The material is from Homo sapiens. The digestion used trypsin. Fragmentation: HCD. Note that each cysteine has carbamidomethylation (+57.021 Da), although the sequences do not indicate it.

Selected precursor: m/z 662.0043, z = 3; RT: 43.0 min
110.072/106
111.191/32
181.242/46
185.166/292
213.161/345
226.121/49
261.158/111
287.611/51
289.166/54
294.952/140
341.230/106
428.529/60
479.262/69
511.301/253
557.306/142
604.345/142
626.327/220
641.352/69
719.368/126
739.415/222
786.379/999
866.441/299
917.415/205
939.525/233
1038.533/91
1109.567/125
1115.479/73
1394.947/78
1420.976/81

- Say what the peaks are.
  y2 = 261.158; y4 = 511.301; y5 = 626.327; y6 = 739.415; y8 = 939.525; b3 = 341.230; b5 = 557.306; b7 = 786.379; b8 = 917.415; b10-NH3 = 1115.479; internal LDLH = 479.262; immonium H = 110.072

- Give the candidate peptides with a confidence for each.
  1) RAITDNDMQSILDLHNK (very strong)